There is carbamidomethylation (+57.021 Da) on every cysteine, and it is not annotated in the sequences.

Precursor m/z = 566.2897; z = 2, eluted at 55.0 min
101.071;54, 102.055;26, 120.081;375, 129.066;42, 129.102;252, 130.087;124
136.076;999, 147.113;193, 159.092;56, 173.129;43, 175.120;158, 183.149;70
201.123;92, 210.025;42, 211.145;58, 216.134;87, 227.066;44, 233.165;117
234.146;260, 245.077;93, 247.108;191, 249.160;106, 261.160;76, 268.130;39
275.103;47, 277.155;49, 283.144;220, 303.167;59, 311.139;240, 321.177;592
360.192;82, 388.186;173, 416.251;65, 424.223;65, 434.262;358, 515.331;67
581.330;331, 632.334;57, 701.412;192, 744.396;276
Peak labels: 147.113 = y1 | 234.146 = y2 | 321.177 = y3 | 434.262 = y4 | 581.330 = y5 | 744.396 = y6 | 275.103 = b2 | 388.186 = b3 | 129.102 = y1-H2O | 130.087 = y1-NH3 | 216.134 = y2-H2O | 303.167 = y3-H2O | 416.251 = y4-H2O | 247.108 = a2 | 360.192 = a3 | 173.129 = internal-LS-CO | 201.123 = internal-LS | 233.165 = internal-FL-CO | 249.160 = internal-YI-CO | 261.160 = internal-FL | 277.155 = internal-YI | 283.144 = internal-YF-CO | 311.139 = internal-YF | 424.223 = internal-IYF | 101.071 = imm Q | 120.081 = imm F | 136.076 = imm Y
Best candidate: [Gln->pyro-Glu]-QYIYFLSSK
Est. probability: 99%
Modified residues: cyclisation to pyroglutamate on the N-terminus
Calculated monoisotopic mass: 1130.5648 Da
Precursor mass error: +0.0 ppm
Intensity explained: 85%
Backbone bonds with an ion: 7 of 8
From protein: Adenylate kinase 9 (AK9, Q5TCS8)
Residues: 1379-1387
Protein's organism: Homo sapiens
Observed mass: 1130.565 Da
Order taken from the database: Q1-Y2

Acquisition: Sample: Homo sapiens. Part of the Human Proteome Project chromosome-centric effort to find missing proteins in ejaculated human spermatozoa. Sperm proteins were fractionated and analysed by shotgun LC-MS/MS, with candidate missing proteins validated by targeted LC-SRM and antibody-based methods. Recorded for this sample: material: ejaculated spermatozoa. Protease used: trypsin. These are HCD spectra.